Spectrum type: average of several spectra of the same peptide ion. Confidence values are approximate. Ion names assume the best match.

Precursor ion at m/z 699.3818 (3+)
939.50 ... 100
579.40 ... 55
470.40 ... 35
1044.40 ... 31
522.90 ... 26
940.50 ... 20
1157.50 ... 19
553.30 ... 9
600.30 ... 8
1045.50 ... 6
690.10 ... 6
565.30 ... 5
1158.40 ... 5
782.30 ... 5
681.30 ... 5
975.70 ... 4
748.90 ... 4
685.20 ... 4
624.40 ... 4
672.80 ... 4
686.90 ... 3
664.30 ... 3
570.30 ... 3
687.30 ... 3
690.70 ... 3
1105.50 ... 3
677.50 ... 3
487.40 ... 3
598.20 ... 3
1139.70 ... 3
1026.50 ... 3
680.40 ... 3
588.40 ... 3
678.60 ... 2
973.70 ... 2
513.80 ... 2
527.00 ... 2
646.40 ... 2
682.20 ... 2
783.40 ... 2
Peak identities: 600.30 y5, 939.50 y8 +PEI, 470.40 y8^2, 527.00 y9^2 +I, 588.40 b5, 487.40 b9^2, 1044.40 b10 +A, 522.90 b10^2, 1157.50 b11 +I, 579.40 b11^2, 748.90 b14^2 +PEI, 975.70 b18^2, 553.30 y10-18^2, 1026.50 b10-18, 940.50 y8 13C, 1045.50 b10 13C, 1158.40 b11 13C
Peptide call: LVM(+15.99)LDGSIQAIPEIPQDLK, 0.90
PTMs: oxidation on M3
Theoretical neutral mass: 2095.1235 Da
Share of listed intensity explained: 81%
Organism: Schizosaccharomyces pombe
Stretches of unproven order: L1-D5, G6-Q9, P12-I14, P15-L18

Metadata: Source species: Schizosaccharomyces pombe. Peptide fragmentation: CID. MS2 resolution: low (0.5 m/z tolerance).